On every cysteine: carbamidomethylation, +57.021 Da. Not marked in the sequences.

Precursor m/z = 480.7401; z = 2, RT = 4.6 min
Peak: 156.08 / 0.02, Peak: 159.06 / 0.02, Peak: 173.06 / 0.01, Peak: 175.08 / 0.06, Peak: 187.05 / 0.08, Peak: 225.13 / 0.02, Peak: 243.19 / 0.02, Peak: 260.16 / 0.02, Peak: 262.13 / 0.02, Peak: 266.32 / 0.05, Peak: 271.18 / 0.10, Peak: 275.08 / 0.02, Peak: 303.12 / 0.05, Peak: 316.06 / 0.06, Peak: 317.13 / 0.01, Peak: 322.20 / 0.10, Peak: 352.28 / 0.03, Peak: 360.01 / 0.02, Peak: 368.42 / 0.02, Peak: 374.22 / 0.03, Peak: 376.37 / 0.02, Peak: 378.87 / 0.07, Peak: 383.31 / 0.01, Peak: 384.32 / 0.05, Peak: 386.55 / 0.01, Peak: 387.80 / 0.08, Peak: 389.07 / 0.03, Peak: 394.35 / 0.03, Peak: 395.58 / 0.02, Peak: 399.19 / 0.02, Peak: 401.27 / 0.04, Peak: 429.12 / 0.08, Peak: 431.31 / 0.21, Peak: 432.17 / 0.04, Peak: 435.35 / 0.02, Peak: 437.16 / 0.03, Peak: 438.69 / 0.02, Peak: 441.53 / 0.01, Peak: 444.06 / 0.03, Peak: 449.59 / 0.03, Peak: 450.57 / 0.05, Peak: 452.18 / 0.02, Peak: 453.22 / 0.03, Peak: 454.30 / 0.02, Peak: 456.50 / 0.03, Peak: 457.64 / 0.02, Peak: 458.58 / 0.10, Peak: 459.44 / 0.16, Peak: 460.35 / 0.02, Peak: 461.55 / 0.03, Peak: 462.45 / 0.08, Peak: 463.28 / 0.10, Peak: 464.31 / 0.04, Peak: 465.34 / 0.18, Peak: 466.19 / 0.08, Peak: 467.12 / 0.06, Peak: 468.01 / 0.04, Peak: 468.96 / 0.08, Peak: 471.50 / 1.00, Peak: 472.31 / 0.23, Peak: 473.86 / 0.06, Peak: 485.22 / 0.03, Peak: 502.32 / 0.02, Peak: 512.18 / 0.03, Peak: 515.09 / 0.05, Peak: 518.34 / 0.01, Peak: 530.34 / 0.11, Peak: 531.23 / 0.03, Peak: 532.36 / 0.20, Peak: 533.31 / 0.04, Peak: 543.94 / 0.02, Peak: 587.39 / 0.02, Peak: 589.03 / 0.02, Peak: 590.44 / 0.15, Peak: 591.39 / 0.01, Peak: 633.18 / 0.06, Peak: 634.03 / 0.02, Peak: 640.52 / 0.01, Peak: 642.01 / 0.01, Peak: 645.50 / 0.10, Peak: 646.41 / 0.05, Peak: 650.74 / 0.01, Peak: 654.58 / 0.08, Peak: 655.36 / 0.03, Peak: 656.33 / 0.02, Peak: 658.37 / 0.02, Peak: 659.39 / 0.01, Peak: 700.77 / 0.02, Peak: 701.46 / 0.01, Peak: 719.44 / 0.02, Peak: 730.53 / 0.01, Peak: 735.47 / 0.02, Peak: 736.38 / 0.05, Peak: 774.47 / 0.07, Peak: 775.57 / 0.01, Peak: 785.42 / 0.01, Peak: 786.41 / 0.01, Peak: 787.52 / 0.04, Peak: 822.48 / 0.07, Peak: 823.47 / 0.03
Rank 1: GEELTGAQR (99%)
PTMs: none
Calculated mass: 959.4672 Da
Precursor mass error: -1.6 ppm
Explained intensity: 36%
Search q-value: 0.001
Protein's organism: Trypanosoma brucei
Order not shown by the fragments: G1-E2, A7-R9
Interpreted peaks:
parent-H2O(2+)	471.50
y4	431.31
y5	532.36
b5	530.34
y6	645.50
b2	187.05
y7	774.47
y6 13C	646.41
a4	401.27
y4 13C	432.17
y5 13C	533.31
y3	374.22
b5 13C	531.23
y7 13C	775.57

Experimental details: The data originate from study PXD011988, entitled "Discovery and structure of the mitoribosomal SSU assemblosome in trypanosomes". The sample was taken from Trypanosoma brucei brucei TREU927. Conditions of this sample: strain: TREU927; material: affinity-purified mitoribosomal small subunit assembly intermediate. Protein cleavage by trypsin. MS used: LTQ Orbitrap Elite. Fragment m/z values are accurate only to about 0.5.